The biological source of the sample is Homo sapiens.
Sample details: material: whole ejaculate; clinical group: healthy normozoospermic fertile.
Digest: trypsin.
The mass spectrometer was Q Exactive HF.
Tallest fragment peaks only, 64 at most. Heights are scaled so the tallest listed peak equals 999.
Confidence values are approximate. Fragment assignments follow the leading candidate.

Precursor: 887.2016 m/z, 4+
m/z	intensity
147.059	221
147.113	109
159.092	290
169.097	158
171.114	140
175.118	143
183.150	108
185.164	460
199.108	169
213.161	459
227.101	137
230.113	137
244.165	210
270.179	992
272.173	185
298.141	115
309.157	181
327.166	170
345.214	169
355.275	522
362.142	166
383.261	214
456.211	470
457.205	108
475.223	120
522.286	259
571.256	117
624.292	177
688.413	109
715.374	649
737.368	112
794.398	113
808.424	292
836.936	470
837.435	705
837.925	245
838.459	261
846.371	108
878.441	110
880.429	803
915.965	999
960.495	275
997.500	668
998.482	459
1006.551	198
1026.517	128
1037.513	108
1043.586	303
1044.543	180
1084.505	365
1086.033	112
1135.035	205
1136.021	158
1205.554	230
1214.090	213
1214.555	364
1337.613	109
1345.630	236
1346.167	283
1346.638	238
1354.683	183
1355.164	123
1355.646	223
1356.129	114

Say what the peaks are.
175.118  y1 +R
272.173  y2 +P
688.413  y5 +FLR
522.286  y8(2+) +PEE
715.374  y12(2+)
808.424  y13(2+) +W
836.936  y14(2+) +G
880.429  y15(2+) +S
915.965  y16(2+) +A
997.500  y17(2+) +Y
1084.505  y18(2+) +C[+71.0371]
1135.035  y19(2+) +T
1214.090  y21(2+) +GT
1354.683  y24(2+) +PAL
213.161  b2 +VL
270.179  b3 +G
383.261  b4 +L
838.459  b8
1006.551  b10 +PA
1026.517  y8-NH3
1205.554  y21-NH3(2+)
1345.630  y24-H2O(2+)
1346.167  y24-NH3(2+)
185.164  a2
169.097  internal-PA
171.114  internal-LG
199.108  internal-PT
227.101  internal-EP
230.113  internal-TQ
298.141  internal-EPA
309.157  internal-PTQ-H2O
327.166  internal-PTQ
456.211  internal-PTQE
159.092  imm W
837.435  y14(2+) isotope

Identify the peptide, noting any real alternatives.
VLGLPTQEPALGTTC[+71.0371]YASGWGSIEPEEFLRPR (confidence 90%)

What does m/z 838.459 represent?
Identity of m/z 838.459: b8 - the first 8 residues (VLGLPTQE), charge 1+.

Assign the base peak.
At m/z 915.965: y16(2+), corresponding to the last 16 residues (ASGWGSIEPEEFLRPR), charge 2+.